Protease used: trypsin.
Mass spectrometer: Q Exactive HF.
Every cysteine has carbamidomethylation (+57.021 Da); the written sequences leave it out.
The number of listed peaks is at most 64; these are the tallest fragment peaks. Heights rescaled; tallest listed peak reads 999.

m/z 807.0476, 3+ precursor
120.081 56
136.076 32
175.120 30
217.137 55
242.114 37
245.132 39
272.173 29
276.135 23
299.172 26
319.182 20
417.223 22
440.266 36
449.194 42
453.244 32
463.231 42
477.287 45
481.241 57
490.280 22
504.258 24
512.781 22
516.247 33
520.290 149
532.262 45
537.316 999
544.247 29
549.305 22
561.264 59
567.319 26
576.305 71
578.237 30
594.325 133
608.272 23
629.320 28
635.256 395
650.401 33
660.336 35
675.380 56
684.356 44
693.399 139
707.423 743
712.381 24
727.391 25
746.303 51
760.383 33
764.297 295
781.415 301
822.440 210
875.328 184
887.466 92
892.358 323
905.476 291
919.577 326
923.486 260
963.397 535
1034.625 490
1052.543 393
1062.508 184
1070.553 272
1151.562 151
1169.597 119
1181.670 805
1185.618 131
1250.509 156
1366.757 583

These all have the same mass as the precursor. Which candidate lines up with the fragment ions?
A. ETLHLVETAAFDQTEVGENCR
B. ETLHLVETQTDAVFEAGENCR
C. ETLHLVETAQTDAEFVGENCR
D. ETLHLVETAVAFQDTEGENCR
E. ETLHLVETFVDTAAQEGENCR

Answer: E (ETLHLVETFVDTAAQEGENCR). b and y ions matched to peaks: 9 for A, 9 for B, 9 for C, 10 for D and 14 for E.

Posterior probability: 99%
Peak labels: 175.120 y(1) | 449.194 y(3) | 578.237 y(4) | 635.256 y(5) | 764.297 y(6) | 892.358 y(7) | 963.397 y(8) | 1250.509 y(11) | 481.241 b(4) | 594.325 b(5) | 693.399 b(6) | 822.440 b(7) | 923.486 b(8) | 1070.553 b(9) | 875.328 y(7)-NH3 | 463.231 b(4)-H2O | 675.380 b(6)-H2O | 905.476 b(8)-H2O | 453.244 b(8)-H2O^2 | 1052.543 b(9)-H2O | 120.081 immonium F
Apparently also in the isolation window: MLGQFDLVGIPPAPR [z=2] - 245.132 b(2) | 272.173 y(2) | 537.316 y(5) | 650.401 y(6) | 707.423 y(7) | 919.577 y(9) | 1181.670 y(11) | 1366.757 y(13)